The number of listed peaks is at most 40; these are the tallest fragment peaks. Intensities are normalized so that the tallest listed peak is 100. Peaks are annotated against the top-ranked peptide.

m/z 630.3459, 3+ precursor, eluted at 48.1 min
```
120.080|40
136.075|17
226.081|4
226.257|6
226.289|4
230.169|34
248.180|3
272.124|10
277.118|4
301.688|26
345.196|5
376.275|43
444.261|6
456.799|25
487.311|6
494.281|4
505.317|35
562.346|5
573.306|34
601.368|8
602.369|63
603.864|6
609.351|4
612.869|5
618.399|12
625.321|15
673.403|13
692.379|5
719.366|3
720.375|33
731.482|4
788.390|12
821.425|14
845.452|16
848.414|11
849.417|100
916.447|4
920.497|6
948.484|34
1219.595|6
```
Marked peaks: 136.075 (immonium Y), 230.169 (whole tag), 376.275 (y1), 487.311 (y2-H2O), 494.281 (b2), 505.317 (y2), 601.368 (y3-NH3), 618.399 (y3), 625.321 (b3), 731.482 (y4), 788.390 (b4), 916.447 (b5)
Candidate peptides:
- [+229.1629]-YTMYQNQLLEK[+229.1629] [99%]
Molecular formula: C80[13C]8H139N17[15N]2O24S
Monoisotopic mass: 1888.0170 Da
Precursor error: -0.6 ppm
Share of listed intensity explained: 28%
Taxon: Homo sapiens
Neutral mass: 1888.016 Da
Order taken from the database: Y1-T2, N6-Q7

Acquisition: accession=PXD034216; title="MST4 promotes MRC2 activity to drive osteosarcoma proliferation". Origin (species): Homo sapiens. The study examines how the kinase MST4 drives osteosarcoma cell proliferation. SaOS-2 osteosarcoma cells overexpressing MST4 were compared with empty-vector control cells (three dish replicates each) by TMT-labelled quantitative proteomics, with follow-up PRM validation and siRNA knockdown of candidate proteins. Sample details: strain: SaOS-2; material: osteosarcoma cells; tmt mix: MST4 overexpression and empty vector control, three replicates each. Proteins were digested with trypsin. The instrument was Orbitrap Fusion, and the fragmentation method was HCD.